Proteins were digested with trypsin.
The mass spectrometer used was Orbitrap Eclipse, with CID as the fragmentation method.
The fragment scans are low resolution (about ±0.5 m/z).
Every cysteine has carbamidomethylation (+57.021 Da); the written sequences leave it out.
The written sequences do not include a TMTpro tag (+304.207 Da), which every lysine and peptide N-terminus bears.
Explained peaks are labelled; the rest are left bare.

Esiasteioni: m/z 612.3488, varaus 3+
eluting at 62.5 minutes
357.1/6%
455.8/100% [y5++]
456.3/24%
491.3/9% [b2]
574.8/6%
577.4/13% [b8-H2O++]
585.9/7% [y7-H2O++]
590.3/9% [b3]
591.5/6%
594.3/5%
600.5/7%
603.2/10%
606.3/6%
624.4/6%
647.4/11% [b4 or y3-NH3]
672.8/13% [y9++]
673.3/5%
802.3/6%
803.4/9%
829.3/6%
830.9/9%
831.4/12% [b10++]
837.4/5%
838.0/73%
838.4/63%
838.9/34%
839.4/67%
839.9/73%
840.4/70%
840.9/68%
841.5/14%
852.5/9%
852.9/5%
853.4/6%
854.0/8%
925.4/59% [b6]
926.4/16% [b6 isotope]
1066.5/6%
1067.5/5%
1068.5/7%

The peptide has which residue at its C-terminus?
R, that is, arginine.

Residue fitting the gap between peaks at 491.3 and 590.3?
The separation is 99.0, consistent with valine (V) at residue mass 99.1.

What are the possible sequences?
  GEVGYDFVGKR, confident

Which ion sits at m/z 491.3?
The peak at m/z 491.3 is b2: the first 2 residues (GE), charge 1+.

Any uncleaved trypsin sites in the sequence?
1 (after K10).

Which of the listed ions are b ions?
b2, b3, b6 and b10.